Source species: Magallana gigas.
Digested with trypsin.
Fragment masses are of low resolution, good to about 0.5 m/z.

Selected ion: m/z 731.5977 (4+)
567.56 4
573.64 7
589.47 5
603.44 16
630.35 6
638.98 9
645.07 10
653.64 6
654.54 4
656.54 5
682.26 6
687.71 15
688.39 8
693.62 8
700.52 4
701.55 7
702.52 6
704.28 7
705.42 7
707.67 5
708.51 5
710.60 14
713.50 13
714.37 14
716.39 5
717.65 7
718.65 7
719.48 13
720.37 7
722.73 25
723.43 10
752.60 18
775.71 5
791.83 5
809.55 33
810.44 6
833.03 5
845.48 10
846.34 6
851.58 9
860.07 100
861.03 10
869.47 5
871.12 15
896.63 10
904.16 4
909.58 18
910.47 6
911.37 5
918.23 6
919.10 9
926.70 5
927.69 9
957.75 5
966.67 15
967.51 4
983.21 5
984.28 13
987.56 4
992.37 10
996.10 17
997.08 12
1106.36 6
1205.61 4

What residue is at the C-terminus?
Residue: arginine (R).

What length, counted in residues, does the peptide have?
The peptide has 25 residues.

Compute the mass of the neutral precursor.
Subtract 1.00728 from the m/z and multiply the result by 4: 2922.362 Da.

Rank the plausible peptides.
KLEVEDMFNVTNEDASEDLGNRLER
How sure: 0.99
Also possible: -

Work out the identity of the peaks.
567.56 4 ?
573.64 7 ?
589.47 5 ?
603.44 16 b10 2+
630.35 6 ?
638.98 9 ?
645.07 10 y17 3+ or b11-H2O 2+
653.64 6 ?
654.54 4 ?
656.54 5 ?
682.26 6 ?
687.71 15 ?
688.39 8 ?
693.62 8 ?
700.52 4 ?
701.55 7 ?
702.52 6 ?
704.28 7 ?
705.42 7 ?
707.67 5 ?
708.51 5 ?
710.60 14 ?
713.50 13 ?
714.37 14 b6
716.39 5 ?
717.65 7 ?
718.65 7 ?
719.48 13 ?
720.37 7 ?
722.73 25 ?
723.43 10 ?
752.60 18 y13 2+
775.71 5 ?
791.83 5 ?
809.55 33 y14 2+
810.44 6 ?
833.03 5 b14 2+
845.48 10 b7
846.34 6 b7 13C
851.58 9 ?
860.07 100 y15 2+
861.03 10 ?
869.47 5 ?
871.12 15 ?
896.63 10 ?
904.16 4 ?
909.58 18 y16 2+
910.47 6 ?
911.37 5 ?
918.23 6 ?
919.10 9 ?
926.70 5 ?
927.69 9 ?
957.75 5 ?
966.67 15 y17 2+
967.51 4 ?
983.21 5 ?
984.28 13 ?
987.56 4 ?
992.37 10 b8
996.10 17 ?
997.08 12 ?
1106.36 6 ?
1205.61 4 b10